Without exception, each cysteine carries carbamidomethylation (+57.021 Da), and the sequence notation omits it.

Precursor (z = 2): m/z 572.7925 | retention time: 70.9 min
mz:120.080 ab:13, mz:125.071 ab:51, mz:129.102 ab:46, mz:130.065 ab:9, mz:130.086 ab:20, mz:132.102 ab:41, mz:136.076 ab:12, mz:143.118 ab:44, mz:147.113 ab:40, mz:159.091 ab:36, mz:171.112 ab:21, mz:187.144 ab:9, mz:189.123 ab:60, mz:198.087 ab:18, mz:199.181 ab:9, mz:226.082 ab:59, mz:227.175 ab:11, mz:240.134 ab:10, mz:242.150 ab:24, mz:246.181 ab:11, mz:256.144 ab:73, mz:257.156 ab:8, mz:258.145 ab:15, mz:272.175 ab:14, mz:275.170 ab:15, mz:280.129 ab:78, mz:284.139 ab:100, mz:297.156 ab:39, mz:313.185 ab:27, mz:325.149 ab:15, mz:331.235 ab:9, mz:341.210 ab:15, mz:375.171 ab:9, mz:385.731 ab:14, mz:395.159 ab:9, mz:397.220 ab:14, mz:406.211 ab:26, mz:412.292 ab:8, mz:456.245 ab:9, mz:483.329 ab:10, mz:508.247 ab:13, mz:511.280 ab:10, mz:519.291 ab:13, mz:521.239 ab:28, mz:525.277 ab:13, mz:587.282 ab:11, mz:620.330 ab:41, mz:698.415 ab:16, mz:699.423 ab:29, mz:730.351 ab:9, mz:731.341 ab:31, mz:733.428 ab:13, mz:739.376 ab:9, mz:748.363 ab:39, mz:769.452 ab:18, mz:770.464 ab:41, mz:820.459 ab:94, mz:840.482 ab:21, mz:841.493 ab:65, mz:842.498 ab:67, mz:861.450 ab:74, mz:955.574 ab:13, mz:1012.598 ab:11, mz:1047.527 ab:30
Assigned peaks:
ion	m/z
y1 +K	147.113
y2 +Q	275.170
y3 +M	406.211
y4 +D	521.239
y6 +QV	748.363
y7 +I	861.450
y8 +W	1047.527
b2 +PW	284.139
b3 +I	397.220
b4 +Q	525.277
b6 +VD	739.376
y1-H2O	129.102
y1-NH3	130.086
y2-NH3	258.145
y6-H2O	730.351
y6-NH3	731.341
a2	256.144
internal-IQVD	456.245
Imm-W	159.091
Match: PWIQVDMQK
Est. probability: 99%
Alternatives: n/a
Calculated monoisotopic mass: 1143.5747 Da
Backbone bonds with an ion: 8 of 8
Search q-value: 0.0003
Protein match: Coagulation factor V (F5, P12259)
Location: 1961-1969
Observed mass: 1143.570 Da
Order not shown by the fragments: none

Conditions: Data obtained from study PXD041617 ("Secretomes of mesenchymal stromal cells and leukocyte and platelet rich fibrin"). Derived from Homo sapiens. Sample conditions: material: L-PRF conditioned medium; extract: conditioned medium, 3 kDa ultrafiltration. Digestion enzyme: trypsin. Instrument: LTQ Orbitrap Elite (fragmentation by HCD).